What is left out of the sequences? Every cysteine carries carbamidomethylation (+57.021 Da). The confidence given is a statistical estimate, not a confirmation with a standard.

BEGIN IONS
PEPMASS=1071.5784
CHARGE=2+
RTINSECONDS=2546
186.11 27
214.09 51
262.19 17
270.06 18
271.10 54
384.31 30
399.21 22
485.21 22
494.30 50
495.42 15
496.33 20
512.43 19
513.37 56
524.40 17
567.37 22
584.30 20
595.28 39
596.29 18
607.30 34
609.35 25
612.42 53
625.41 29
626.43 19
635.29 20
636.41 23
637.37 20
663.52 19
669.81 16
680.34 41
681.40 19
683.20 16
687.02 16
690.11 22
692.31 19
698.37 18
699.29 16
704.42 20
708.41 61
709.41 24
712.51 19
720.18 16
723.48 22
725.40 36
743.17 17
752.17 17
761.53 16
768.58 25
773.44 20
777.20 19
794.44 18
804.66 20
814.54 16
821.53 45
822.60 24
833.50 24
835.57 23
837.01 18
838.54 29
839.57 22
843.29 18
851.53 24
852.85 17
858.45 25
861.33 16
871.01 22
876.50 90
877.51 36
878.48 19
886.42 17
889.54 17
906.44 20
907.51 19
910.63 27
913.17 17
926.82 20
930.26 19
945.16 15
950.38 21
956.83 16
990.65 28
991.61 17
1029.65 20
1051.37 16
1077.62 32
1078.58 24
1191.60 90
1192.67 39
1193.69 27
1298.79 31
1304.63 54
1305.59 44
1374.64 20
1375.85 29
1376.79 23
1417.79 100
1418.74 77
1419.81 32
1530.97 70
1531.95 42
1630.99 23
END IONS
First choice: NVGLEVILINSNPATIMTDK (0.99)
Mods: none; Formula: C93H160N24O31S; Theoretical neutral mass: 2141.1402 Da; Error: +1.0 ppm; Backbone bonds with an ion: 15 of 19; Residues the ladder does not order: N1-V2, P13-A14, M17-T18, D19-K20
Peak labels: {"y2": 262.19, "y4": 494.30, "y5": 607.30, "y6": 708.41, "y8": 876.50, "y9": 990.65, "y10": 1077.62, "y11": 1191.60, "y12": 1304.63, "y13": 1417.79, "y14": 1530.97, "b2": 214.09, "b3": 271.10, "b4": 384.31, "b5": 513.37, "b6": 612.42, "b7": 725.40, "b8": 838.54, "y8-H2O": 858.45, "b5-NH3": 496.33, "b6-NH3": 595.28, "b8-NH3": 821.53, "b16-H2O": 1630.99, "a2": 186.11, "a6": 584.30, "y4 isotope": 495.42, "b6-NH3 isotope": 596.29, "y6 isotope": 709.41, "b8-NH3 isotope": 822.60, "y8 isotope": 877.51, "y9 isotope": 991.61, "y10 isotope": 1078.58, "y11 isotope": 1192.67, "y12 isotope": 1305.59, "y13 isotope": 1418.74, "y14 isotope": 1531.95}

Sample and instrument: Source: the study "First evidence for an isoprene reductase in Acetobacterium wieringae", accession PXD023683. Sample conditions: organism: enrichment culture (Acetobacterium wieringae and Comamonas sp.); material: cells; medium: H2/bicarbonate minimal medium; treatment: isoprene; time: 10 days. Proteolysis: trypsin. Spectra from Orbitrap Fusion Lumos, fragmentation method HCD. Expect fragment mass errors of up to 0.5 m/z.